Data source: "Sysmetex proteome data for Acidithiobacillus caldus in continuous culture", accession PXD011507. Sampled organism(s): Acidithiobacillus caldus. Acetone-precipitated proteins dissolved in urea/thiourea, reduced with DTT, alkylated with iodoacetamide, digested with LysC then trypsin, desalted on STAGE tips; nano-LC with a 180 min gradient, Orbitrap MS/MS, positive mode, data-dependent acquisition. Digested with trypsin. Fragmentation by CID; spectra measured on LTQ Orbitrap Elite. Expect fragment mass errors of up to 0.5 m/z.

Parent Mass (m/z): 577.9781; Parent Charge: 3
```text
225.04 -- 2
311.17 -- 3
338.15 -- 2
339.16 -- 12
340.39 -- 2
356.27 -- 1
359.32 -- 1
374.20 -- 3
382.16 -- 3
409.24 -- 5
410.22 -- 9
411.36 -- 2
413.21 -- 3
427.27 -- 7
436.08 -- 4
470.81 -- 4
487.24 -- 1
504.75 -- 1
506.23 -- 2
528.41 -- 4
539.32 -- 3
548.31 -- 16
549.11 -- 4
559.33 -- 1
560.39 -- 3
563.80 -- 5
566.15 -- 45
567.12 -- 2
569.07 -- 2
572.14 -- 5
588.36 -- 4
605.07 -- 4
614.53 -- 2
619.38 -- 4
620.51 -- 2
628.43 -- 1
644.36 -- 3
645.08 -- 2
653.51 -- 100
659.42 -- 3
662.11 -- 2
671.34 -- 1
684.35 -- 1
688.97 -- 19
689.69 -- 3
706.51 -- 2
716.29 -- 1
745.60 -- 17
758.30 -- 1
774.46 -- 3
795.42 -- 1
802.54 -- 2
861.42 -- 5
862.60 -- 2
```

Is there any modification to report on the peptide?
No, none to report.

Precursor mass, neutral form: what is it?
The m/z less the proton mass (1.00728), all multiplied by 3, is 1730.912 Da.

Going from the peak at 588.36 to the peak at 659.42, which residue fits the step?
The separation is 71.06, consistent with alanine (A) at residue mass 71.04.

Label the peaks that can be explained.
653.51	y13 2+
688.97	y14 2+
745.60	y15 2+
548.31	y11 2+
339.16	b3-NH3
410.22	b4-NH3
427.27	b4
861.42	y9
409.24	b4-H2O
605.07	y12 2+
619.38	b6-H2O
588.36	y6
374.20	y4
774.46	y8
659.42	y7
338.15	b3-H2O
620.51	b6-H2O isotope
411.36	b4-NH3 isotope
862.60	y9 isotope

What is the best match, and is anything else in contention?
1. QNLAPLPHSDATIAGAR (prob. 99%)

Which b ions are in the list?
b4.